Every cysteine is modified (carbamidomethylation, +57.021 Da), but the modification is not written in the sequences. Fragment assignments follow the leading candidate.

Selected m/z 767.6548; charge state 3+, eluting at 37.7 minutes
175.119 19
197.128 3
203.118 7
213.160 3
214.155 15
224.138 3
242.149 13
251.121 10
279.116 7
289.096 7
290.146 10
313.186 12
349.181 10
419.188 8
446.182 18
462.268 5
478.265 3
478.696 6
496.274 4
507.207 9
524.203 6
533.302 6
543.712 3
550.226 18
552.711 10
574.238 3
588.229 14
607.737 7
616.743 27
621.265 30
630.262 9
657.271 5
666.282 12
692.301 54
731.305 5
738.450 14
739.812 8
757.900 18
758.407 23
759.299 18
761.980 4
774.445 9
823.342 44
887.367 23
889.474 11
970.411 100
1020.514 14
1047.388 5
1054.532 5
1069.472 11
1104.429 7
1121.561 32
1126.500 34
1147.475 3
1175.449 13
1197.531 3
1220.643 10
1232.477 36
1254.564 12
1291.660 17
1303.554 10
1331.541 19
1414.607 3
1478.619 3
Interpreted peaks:
  175.119 y1 +R
  290.146 y2 +D
  419.188 y3 +E
  550.226 y4 +M
  621.265 y5 +A
  692.301 y6 +A
  823.342 y7 +M
  970.411 y8 +F
  1069.472 y9 +V
  1126.500 y10 +G
  1197.531 y11 +A
  1254.564 y12 +G
  1414.607 y13 +C
  446.182 b3 +REC
  630.262 b5 +PS
  759.299 b6 +E
  887.367 b7 +Q
  1047.388 b8 +C
  524.203 b8²⁺
  1104.429 b9 +G
  552.711 b9²⁺
  1175.449 b10 +A
  588.229 b10²⁺
  1232.477 b11 +G
  616.743 b11²⁺
  1331.541 b12 +V
  666.282 b12²⁺
  1478.619 b13 +F
  739.812 b13²⁺
  543.712 b9-H2O²⁺
  607.737 b11-H2O²⁺
  657.271 b12-H2O²⁺
  731.305 b13-NH3²⁺
  1303.554 a12
  761.980 p-NH3³⁺
  251.121 internal FM-CO
  279.116 internal FM
  289.096 internal QC
Assignment: RECPSEQCGAGVFMAAMEDR
Certainty: high
PTMs: only the fixed ones; Formula: C91H145N29O33S4; Calculated mass: 2299.9442 Da; Mass error: -0.7 ppm; Explained intensity: 71%; Cleavages seen: 16 of 19; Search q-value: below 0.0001; Protein's organism: Nezara viridula; Measured neutral mass: 2299.943 Da

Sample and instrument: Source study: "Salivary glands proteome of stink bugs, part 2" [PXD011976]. The origin of the sample is Nezara viridula. Conditions of this sample: material: salivary glands; sex and stage: mature female; extract: soluble protein extract, trypsin digest. Proteolysis: trypsin. Spectra from Q Exactive Plus.